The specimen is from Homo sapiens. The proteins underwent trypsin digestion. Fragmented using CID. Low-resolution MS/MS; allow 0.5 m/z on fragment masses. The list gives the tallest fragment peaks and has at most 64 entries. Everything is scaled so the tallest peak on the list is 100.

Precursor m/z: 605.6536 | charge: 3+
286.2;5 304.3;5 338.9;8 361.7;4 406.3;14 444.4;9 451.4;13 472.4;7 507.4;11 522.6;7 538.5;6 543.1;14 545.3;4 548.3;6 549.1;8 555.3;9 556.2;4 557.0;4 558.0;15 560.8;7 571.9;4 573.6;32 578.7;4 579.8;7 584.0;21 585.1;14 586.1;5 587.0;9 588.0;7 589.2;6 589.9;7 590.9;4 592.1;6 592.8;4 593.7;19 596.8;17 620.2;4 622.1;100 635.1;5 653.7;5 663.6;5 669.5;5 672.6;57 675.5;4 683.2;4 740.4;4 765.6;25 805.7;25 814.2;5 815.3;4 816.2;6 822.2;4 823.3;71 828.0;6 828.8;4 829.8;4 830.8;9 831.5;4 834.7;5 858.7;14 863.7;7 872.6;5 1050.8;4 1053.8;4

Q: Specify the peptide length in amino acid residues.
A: 13 amino acid residues.

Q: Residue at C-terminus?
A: R, that is, arginine.

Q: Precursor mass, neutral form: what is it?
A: Applying (m/z − 1.00728) × 3 yields 1813.939 Da.

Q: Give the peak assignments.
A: 622.1 = y(8)^2+ | 823.3 = y(11)^2+ | 672.6 = y(9)^2+ | 765.6 = y(10)^2+ | 593.7 = y(7)^2+ | 558.0 = y(6)^2+ | 858.7 = y(12)^2+ | 507.4 = y(5)^2+ | 555.3 = b(5)-18 | 549.1 = y(11)^3+ or y(6)-18^2+ | 472.4 = b(4) | 286.2 = b(3) | 556.2 = b(5)-18 isotope

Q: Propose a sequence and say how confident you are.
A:
1) VADWTGATYQDK[+304.2071]R | 99%

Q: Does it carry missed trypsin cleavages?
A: Yes, 1; the enzyme did not cut after K12.